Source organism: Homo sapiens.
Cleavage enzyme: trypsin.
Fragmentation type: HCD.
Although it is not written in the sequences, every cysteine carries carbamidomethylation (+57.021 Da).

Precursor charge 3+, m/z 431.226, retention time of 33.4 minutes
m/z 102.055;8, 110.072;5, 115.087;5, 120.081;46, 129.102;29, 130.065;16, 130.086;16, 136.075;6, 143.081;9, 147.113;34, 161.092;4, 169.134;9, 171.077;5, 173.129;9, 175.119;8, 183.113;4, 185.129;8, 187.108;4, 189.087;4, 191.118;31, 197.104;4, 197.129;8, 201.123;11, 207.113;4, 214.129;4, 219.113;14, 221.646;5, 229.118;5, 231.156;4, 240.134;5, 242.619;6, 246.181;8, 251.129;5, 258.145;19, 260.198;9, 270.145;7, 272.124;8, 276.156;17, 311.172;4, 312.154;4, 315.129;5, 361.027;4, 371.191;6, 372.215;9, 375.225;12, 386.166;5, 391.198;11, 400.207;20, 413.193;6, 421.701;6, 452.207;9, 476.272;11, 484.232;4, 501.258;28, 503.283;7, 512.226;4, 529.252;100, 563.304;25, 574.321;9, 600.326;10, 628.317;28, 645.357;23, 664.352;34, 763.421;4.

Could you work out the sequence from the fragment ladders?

The precursor appears at m/z 431.226 with charge 3+; its neutral mass is 1290.656 Da.

Beginning at water plus a proton (19.018), read the y ions from the C-terminus:
y1 147.113: +128.095 = K
y2 276.156: +129.043 = E
y3 375.225: +99.069 = V
y4 476.272: +101.047 = T
y5 563.304: +87.032 = S
y6 664.352: +101.048 = T
y7 763.421: +99.069 = V
Last y ion to whole peptide (MH+): 528.24 = residues not identified by this step

Series: b; read from: N-terminus; start: a proton (1.007):
b2 214.129: +213.122 = a gap, perhaps G + R, or N + V
b3 400.207: +186.078 = W
b4 529.252: +129.045 = E
b5 628.317: +99.065 = V

The steps fix [213.122 Da]WEVTSTVEK, where a mass stands for residues that they leave open.

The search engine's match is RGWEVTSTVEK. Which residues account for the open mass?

- RG: calculated 213.123, observed 213.122
Calculated mass 1290.657 Da; observed 1290.656 Da.

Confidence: 99%
Ions assigned: imm. E = 102.055, y1-H2O = 129.102, y1-NH3 = 130.086, y1 = 147.113, internal-TS-CO = 161.092, internal-TS-H2O = 171.077, internal-VT-CO = 173.129, internal-VT-H2O = 183.113, internal-TS = 189.087, b2-NH3 = 197.104, internal-VT = 201.123, b2 = 214.129, internal-EV = 229.118, y2-H2O = 258.145, y2 = 276.156, a3 = 372.215, y3 = 375.225, b3 = 400.207, y4 = 476.272, a4 = 501.258, b4-NH3 = 512.226, b4 = 529.252, y5 = 563.304, a5 = 600.326, b5 = 628.317, y6 = 664.352, y7 = 763.421